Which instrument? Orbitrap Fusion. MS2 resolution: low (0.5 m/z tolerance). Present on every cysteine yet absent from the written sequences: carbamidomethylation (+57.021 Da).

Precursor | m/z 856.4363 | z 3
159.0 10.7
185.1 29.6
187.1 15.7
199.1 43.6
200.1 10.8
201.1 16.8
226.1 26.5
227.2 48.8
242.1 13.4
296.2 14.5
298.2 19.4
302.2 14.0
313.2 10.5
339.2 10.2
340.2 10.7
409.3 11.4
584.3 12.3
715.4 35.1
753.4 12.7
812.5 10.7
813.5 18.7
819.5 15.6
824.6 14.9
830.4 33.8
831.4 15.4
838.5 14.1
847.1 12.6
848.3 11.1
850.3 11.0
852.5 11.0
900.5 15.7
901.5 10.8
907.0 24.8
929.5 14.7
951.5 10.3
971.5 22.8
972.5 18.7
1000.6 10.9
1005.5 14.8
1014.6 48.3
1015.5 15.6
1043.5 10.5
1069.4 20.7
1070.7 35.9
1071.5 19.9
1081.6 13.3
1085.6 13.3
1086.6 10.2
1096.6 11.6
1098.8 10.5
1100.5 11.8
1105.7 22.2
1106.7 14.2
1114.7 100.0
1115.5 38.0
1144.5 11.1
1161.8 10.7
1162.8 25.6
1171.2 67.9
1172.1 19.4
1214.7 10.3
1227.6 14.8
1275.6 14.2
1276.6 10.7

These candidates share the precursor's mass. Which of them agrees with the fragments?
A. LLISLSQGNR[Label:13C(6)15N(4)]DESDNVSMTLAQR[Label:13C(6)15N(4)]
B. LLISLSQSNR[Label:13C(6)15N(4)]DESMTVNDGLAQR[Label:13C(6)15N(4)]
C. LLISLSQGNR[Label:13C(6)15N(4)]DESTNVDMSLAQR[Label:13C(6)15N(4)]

Final answer: C, LLISLSQGNR[Label:13C(6)15N(4)]DESTNVDMSLAQR[Label:13C(6)15N(4)]. The b and y ions that match come to 12 for A, 10 for B and 18 for C.

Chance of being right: 99%
Assigned peaks: y1 +R[Label:13C(6)15N(4)] at 185.1; y2 +Q at 313.2; y5 +SLA at 584.3; y6 +M at 715.4; y7 +D at 830.4; y8 +V at 929.5; y9 +N at 1043.5; y10 +T at 1144.5; y16^2 at 907.0; y18^2 +SQ at 1014.6; y19^2 +L at 1070.7; y20^2 +S at 1114.7; y21^2 +I at 1171.2; y22^2 +L at 1227.6; b2 +LL at 227.2; b3 +I at 340.2; b8 at 812.5; y2-NH3 at 296.2; b4-H2O at 409.3; a2 at 199.1; y7+i at 831.4